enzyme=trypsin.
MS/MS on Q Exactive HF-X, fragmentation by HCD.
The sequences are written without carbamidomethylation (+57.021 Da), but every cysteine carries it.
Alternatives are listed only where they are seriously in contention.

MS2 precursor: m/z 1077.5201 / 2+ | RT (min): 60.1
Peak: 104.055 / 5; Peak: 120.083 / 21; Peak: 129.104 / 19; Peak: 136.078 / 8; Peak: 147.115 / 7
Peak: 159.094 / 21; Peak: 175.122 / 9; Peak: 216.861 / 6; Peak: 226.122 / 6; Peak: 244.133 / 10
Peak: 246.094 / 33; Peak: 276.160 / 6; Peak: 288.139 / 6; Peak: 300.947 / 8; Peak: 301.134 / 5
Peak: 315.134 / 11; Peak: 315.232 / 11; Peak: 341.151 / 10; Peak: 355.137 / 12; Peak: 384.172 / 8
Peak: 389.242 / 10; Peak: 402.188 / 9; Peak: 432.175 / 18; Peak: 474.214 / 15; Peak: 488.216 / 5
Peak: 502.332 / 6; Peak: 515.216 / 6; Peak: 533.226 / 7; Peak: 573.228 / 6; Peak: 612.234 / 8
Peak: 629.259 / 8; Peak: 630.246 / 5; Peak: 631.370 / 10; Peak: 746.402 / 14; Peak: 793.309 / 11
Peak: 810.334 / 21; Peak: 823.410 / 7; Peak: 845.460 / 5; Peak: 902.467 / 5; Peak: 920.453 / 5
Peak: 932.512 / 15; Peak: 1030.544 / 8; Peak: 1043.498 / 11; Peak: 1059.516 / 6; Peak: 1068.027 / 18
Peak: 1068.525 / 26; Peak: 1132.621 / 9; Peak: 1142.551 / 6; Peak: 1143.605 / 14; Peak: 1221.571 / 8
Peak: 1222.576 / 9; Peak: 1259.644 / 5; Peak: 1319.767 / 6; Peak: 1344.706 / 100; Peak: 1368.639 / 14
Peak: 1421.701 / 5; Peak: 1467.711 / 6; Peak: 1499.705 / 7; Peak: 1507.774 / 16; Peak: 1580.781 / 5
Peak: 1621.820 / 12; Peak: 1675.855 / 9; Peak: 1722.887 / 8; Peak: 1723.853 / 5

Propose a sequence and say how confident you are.
MNWTNYPDSLSVDELLEK (confident)

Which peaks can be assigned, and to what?
147.115 y1 +K | 276.160 y2 +E | 389.242 y3 +L | 502.332 y4 +L | 631.370 y5 +E | 746.402 y6 +D | 845.460 y7 +V | 932.512 y8 +S | 1132.621 y10 +SL | 1344.706 y12 +PD | 1507.774 y13 +Y | 1621.820 y14 +N | 1722.887 y15 +T | 246.094 b2 +MN | 432.175 b3 +W | 533.226 b4 +T | 810.334 b6 +NY | 129.104 y1-H2O | 515.216 b4-H2O | 629.259 b5-H2O | 630.246 b5-NH3 | 793.309 b6-NH3 | 1068.525 precursor-H2O++ | 288.139 int. WT | 301.134 int. NW | 104.055 immonium M | 136.078 immonium Y | 159.094 immonium W